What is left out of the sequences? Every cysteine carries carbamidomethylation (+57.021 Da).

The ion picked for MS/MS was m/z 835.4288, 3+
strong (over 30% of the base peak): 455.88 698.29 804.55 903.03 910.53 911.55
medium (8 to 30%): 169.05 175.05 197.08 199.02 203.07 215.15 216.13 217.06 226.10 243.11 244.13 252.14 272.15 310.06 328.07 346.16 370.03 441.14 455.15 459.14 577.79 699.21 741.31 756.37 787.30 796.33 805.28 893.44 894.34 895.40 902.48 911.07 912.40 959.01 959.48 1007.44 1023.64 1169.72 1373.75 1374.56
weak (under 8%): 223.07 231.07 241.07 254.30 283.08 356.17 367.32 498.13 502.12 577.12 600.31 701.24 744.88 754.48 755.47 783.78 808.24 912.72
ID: ESELELPVPGAGGDGADPGLSKRPR
P(correct): 99%
PTMs: none | Theoretical neutral mass: 2503.2667 Da | Precursor mass error: -0.8 ppm | Intensity explained: 39% | From protein: Isoform 6 of RNA binding protein fox-1 homolog 2 (RBFOX2, O43251-6) | Residues: 25-49 | Organism: Homo sapiens | Precursor neutral mass: 2503.265 Da | Order not fixed by the main ion series: E1-E3, P7-V8, P9-D17, P18-G19, L20-R23
Fragment assignments:
175.05  y1
272.15  y2
756.37  y6
910.53  y8
804.55  y17^2
902.48  y19^2
959.48  y20^2
1023.64  y21^2
346.16  b3
459.14  b4
701.24  b6
254.30  y2-H2O
199.02  b2-H2O
328.07  b3-H2O
441.14  b4-H2O
455.88  y8^2 or y14-H2O^3
893.44  y8-NH3 or y19-H2O^2

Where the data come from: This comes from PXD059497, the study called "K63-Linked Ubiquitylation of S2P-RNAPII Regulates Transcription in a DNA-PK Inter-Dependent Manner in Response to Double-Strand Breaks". Sample source (organism): Homo sapiens. Experimental condition: strain: U2OS; material: cell lysate immunoprecipitate; treatment: neocarzinostatin; time: 30 min; antibody: S2P-RNAPII; extract: immunoprecipitation, on-bead digestion. The proteins underwent trypsin digestion. Note that the data were acquired on Orbitrap Fusion Lumos with HCD fragmentation. Expect fragment mass errors of up to 0.5 m/z.